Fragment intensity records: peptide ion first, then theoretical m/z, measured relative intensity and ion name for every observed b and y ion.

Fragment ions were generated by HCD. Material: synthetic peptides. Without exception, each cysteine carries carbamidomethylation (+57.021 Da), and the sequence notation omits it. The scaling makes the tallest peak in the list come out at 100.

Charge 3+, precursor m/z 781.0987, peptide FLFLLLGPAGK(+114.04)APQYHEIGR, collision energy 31
175.119 6 y1
232.140 7 y2
261.160 41 b2
345.224 6 y3
408.228 24 b3
474.267 6 y4
500.254 5 y8²⁺
521.312 15 b4
611.326 7 y5
634.396 11 b5
656.841 6 y10²⁺
685.352 16 y11²⁺
769.397 58 y13²⁺
774.389 6 y6
797.908 100 y14²⁺
854.450 44 y15²⁺
910.992 23 y16²⁺
967.534 13 y17²⁺
999.501 47 y8
1041.068 8 y18²⁺
1070.538 18 y9
1369.697 4 y11

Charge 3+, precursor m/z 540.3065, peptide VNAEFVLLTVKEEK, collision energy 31
147.113 20 y1
214.119 100 b2
267.150 3 y4²⁺
276.155 29 y2
285.156 25 b3
316.684 2 y5²⁺
367.208 7 y6²⁺
405.198 17 y3
414.198 4 b4
423.750 14 y7²⁺
480.292 35 y8²⁺
529.826 33 y9²⁺
533.293 34 y4
561.267 15 b5
603.361 77 y10²⁺
632.361 28 y5
660.335 5 b6
667.882 31 y11²⁺
672.382 1 b12²⁺
703.401 69 y12²⁺
733.409 88 y6
760.422 52 y13²⁺
773.419 2 b7
846.493 74 y7
959.577 81 y8
1058.646 28 y9
1205.714 18 y10
1334.757 4 y11

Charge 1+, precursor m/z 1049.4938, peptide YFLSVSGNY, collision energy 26
296.124 18 y2
311.139 100 b2
353.146 17 y3
424.223 62 b3
440.178 51 y4
511.255 64 b4
539.246 49 y5
610.324 36 b5
626.278 63 y6
697.356 26 b6
739.362 41 y7
754.377 8 b7
868.420 31 b8
886.430 8 y8

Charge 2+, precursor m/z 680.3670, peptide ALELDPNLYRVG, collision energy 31
185.128 39 b2
314.171 34 b3
331.209 6 y3
409.730 13 y7²⁺
427.255 3 b4
494.272 10 y4
542.282 6 b5
607.356 3 y5
721.399 3 y6
818.452 100 y7
933.479 25 y8
1046.563 19 y9
1175.605 10 y10

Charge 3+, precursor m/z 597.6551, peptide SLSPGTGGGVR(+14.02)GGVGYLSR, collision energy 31
175.119 2 y1
201.123 25 b2
288.155 10 b3
567.823 2 y11²⁺
595.320 1 y5
596.333 6 y12²⁺
624.844 26 y13²⁺
675.368 28 y14²⁺
703.879 54 y15²⁺
752.405 100 y16²⁺
795.921 59 y17²⁺
808.431 2 y8

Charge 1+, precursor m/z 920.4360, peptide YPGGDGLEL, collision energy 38
132.102 12 y1
261.123 100 b2
261.145 16 y2
318.145 56 b3
375.166 38 b4
490.193 64 b5
547.215 44 b6
660.299 26 b7
757.373 84 y8
789.341 16 b8

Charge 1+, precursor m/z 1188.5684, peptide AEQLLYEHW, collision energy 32
201.087 8 b2
205.097 6 y1
329.146 67 b3
342.156 100 y2
442.230 58 b4
471.199 31 y3
555.314 28 b5
634.262 37 y4
718.377 13 b6
747.346 17 y5
847.420 11 b7
860.430 8 y6
984.479 30 b8
988.489 7 y7

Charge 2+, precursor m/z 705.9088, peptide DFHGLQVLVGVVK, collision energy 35
147.113 50 y1
246.181 60 y2
263.103 1 b2
345.250 8 y3
349.666 2 b6²⁺
399.201 8 b7²⁺
400.162 70 b3
402.271 52 y4
455.743 16 b8²⁺
457.183 38 b4
501.340 22 y5
505.277 5 b9²⁺
533.788 6 b10²⁺
570.267 26 b5
574.861 100 y11²⁺
614.424 19 y6
648.395 18 y12²⁺
698.326 34 b6
713.492 15 y7
797.394 50 b7
841.551 19 y8
910.478 33 b8
954.635 15 y9
1009.547 13 b9
1011.656 62 y10
1066.568 32 b10
1148.715 5 y11
1165.636 11 b11
1264.705 2 b12

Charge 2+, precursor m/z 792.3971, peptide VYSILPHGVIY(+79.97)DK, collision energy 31
147.113 5 y1
262.140 4 y2
263.139 19 b2
350.171 27 b3
456.205 9 y7²⁺
463.255 8 b4
504.731 20 y8²⁺
505.169 8 y3
561.273 7 y9²⁺
576.339 4 b5
617.815 3 y10²⁺
618.253 9 y4
661.331 13 y11²⁺
661.831 6 b11²⁺
717.322 4 y5
742.863 12 y12²⁺
774.343 26 y6
867.472 2 b8
911.402 13 y7
966.541 2 b9
1008.455 100 y8
1079.625 2 b10
1121.539 20 y9
1234.623 4 y10
1321.655 12 y11
1322.654 6 b11

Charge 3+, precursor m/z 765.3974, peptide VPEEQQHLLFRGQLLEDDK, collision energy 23
262.140 17 y2
732.377 100 y6
1017.026 25 b17²⁺
1049.532 8 y17²⁺
1074.558 8 b9

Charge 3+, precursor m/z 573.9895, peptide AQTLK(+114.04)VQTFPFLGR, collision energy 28
175.119 1 y1
200.103 25 b2
232.140 4 y2
295.176 27 y5²⁺
301.151 7 b3
345.224 5 y3
368.711 5 y6²⁺
414.235 2 b4
442.253 1 b7²⁺
492.293 8 y4
492.777 2 b8²⁺
589.346 100 y5
653.867 7 y10²⁺
656.373 4 b5
710.409 2 y11²⁺
736.414 10 y6
755.441 3 b6
760.933 6 y12²⁺
837.462 13 y7
883.500 1 b7
965.520 6 y8
984.547 3 b8
1064.589 5 y9
1131.616 1 b9

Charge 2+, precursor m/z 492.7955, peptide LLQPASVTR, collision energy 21
227.175 20 b2
267.156 2 y5²⁺
276.167 4 y2
315.682 3 y6²⁺
355.234 38 b3
375.235 2 y3
379.711 25 y7²⁺
436.253 2 y8²⁺
462.267 2 y4
533.304 2 y5
630.357 100 y6
758.416 19 y7

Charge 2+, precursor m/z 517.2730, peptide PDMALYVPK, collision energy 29
147.113 20 y1
213.087 47 b2
244.166 100 y2
343.234 15 y3
344.127 17 b3
415.165 18 b4
506.297 9 y4
528.249 22 b5
619.381 12 y5
690.419 19 y6
691.312 29 b6
790.380 9 b7
821.459 32 y7
936.486 50 y8